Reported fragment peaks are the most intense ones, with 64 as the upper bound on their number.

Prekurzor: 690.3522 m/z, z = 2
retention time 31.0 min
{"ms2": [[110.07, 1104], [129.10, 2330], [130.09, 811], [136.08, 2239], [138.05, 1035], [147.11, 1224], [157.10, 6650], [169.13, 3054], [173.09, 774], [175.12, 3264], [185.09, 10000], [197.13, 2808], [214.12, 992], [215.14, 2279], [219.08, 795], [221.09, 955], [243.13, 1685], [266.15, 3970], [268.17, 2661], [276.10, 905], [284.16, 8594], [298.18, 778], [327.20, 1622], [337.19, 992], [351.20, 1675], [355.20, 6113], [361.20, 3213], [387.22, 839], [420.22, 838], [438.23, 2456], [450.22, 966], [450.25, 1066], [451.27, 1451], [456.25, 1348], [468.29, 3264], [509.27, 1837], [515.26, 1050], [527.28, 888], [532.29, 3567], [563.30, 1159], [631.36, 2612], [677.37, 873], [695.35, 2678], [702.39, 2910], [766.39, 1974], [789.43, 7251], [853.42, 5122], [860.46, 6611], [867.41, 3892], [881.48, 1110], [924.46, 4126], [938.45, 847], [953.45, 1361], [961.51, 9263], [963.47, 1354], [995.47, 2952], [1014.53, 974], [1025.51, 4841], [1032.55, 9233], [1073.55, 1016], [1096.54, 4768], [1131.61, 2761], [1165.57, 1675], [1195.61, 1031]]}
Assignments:
y1 +R 175.12
y4 +PLM(ox) 532.29
y5 +Y 695.35
y6 +A 766.39
y7 +S 853.42
y8 +A 924.46
y9 +T 1025.51
y10 +A 1096.54
y11 +V 1195.61
b2 +SP 185.09
b3 +V 284.16
b4 +A 355.20
b5 +T 456.25
b6 +A 527.28
y4-CH4SO 468.29
y4-NH3 515.26
y5-CH4SO 631.36
y6-CH4SO 702.39
y7-CH4SO 789.43
y8-CH4SO 860.46
y9-CH4SO 961.51
y10-CH4SO 1032.55
y11-CH4SO 1131.61
b3-H2O 266.15
b4-H2O 337.19
b5-H2O 438.23
b6-H2O 509.27
a2 157.10
a4 327.20
int. PV-CO 169.13
int. AT 173.09
int. PV 197.13
int. PVA 268.17
imm(Y) 136.08
Putative peptide: SPVATASAYPLM(ox)R
How sure: good
Modified residues: oxidation on M12
Theoretical neutral mass: 1378.6915 Da
Share of listed intensity explained: 76%
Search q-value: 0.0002
Taxon: Prevotella intermedia
Observed mass: 1378.690 Da
Peptide ends: one end was not made by the enzyme
Order taken from the database: S1-P2, P10-M12

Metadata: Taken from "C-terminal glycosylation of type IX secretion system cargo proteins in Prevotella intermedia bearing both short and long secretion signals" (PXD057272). Organism: Prevotella intermedia ATCC 25611 = DSM 20706. Sample details: strain: ATCC 25611; medium: brain-heart infusion and tryptic soy broth with hemin, vitamin K and cysteine; time: 24 h growth. Protease used: trypsin. Instrument | Orbitrap Fusion Lumos.